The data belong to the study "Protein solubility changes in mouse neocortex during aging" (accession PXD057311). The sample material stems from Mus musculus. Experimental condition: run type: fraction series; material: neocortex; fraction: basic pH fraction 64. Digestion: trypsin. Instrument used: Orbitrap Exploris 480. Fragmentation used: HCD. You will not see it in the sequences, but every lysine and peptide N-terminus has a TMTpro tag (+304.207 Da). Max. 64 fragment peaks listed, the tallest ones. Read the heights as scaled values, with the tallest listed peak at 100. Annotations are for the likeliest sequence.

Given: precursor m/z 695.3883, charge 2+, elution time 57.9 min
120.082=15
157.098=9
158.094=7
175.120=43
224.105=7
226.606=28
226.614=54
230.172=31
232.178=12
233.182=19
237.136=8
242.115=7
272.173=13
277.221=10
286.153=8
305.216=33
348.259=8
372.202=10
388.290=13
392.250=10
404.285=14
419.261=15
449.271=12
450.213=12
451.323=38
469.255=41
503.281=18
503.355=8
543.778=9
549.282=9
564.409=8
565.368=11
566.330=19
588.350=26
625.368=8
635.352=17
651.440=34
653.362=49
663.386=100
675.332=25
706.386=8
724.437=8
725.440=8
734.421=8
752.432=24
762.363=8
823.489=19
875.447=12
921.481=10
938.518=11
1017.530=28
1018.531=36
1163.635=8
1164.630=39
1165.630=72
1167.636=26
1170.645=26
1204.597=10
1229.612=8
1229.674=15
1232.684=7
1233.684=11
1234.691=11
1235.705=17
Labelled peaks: 451.323 y1 +K | 651.440 y3 +VT | 823.489 y5 +GD | 938.518 y6 +D | 921.481 y6-NH3 | 503.281 b2-CH4SO | 675.332 b4-CH4SO | 875.447 b6-CH4SO | 663.386 prec-CH4SO(2+) | 305.216 intact tag
Leading candidate: M(+15.99)DGDVTK
Confidence: 0.75
Neutral mass: 1388.762 Da